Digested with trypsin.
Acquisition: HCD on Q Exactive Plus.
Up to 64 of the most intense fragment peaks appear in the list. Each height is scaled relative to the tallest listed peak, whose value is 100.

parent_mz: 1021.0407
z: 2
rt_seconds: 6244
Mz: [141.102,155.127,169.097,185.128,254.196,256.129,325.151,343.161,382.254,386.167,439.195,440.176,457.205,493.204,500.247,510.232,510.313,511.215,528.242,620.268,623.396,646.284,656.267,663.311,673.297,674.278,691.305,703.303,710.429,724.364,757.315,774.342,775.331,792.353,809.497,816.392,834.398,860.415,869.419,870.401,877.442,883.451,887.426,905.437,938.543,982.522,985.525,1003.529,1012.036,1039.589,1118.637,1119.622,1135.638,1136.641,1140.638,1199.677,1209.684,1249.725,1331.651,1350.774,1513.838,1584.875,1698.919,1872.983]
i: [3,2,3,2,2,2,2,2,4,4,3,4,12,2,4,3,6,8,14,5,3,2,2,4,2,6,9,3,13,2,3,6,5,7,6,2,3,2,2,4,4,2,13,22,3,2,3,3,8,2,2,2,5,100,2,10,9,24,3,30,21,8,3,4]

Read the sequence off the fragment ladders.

For the precursor at m/z 1021.0407 in charge state 2+, the neutral mass is 2040.067 Da.

Starting from water plus a proton (19.018), the y series reads from the C-terminus:
y1 155.127: +136.109 = K(+8.01)
y2 254.196: +99.069 = V
y3 382.254: +128.058 = Q
y4 510.313: +128.059 = Q
y5 623.396: +113.083 = L/I
y6 710.429: +87.033 = S
y7 809.497: +99.068 = V
y8 938.543: +129.046 = E
y9 1039.589: +101.046 = T
y10 1136.641: +97.052 = P
y11 1249.725: +113.084 = L/I
y12 1350.774: +101.049 = T
y13 1513.838: +163.064 = Y
y14 1584.875: +71.037 = A
y15 1698.919: +114.044 = N
y17 1872.983: +174.064 = maybe S + S
Intact peptide (MH+) less the final y ion: 168.09 = tentatively A + P, order unknown

b ladder, starting at 1.007 for a proton, read from the N-terminus:
b2 169.097: +168.090 = tentatively A + P, order unknown
b3 256.129: +87.032 = S
b4 343.161: +87.032 = S
b5 457.205: +114.044 = N
b6 528.242: +71.037 = A
b7 691.305: +163.063 = Y
b8 792.353: +101.048 = T
b9 905.437: +113.084 = L/I
b ion 1331.651: +426.214 = a gap, not read here

Sequence with mass gaps: [168.090]SSNAYTLPTEVSLQQVK[Label:13C(6)15N(2)]. Read L as L or I.

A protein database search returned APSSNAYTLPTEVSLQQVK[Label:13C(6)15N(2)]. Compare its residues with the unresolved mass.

168.090: AP, 168.090 by calculation
The whole peptide comes to 2040.062 Da, against 2040.067 measured.

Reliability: 0.99
Ions assigned: 141.102 = a(2); 155.127 = y(1); 169.097 = b(2); 254.196 = y(2); 256.129 = b(3); 325.151 = b(4)-H2O; 343.161 = b(4); 382.254 = y(3); 386.167 = internal-PSSN; 439.195 = b(5)-H2O; 440.176 = b(5)-NH3; 457.205 = b(5); 500.247 = a(6); 510.232 = b(6)-H2O; 510.313 = y(4); 511.215 = b(6)-NH3; 528.242 = b(6); 620.268 = internal-PSSNAY; 623.396 = y(5); 663.311 = a(7); 673.297 = b(7)-H2O; 674.278 = b(7)-NH3; 691.305 = b(7); 710.429 = y(6); 774.342 = b(8)-H2O; 775.331 = b(8)-NH3; 792.353 = b(8); 809.497 = y(7); 877.442 = a(9); 887.426 = b(9)-H2O; 905.437 = b(9); 938.543 = y(8); 985.525 = y(18)++; 1012.036 = precursor-H2O++; 1039.589 = y(9); 1118.637 = y(10)-H2O; 1119.622 = y(10)-NH3; 1136.641 = y(10); 1249.725 = y(11); 1331.651 = b(13); 1350.774 = y(12); 1513.838 = y(13); 1584.875 = y(14); 1698.919 = y(15); 1872.983 = y(17)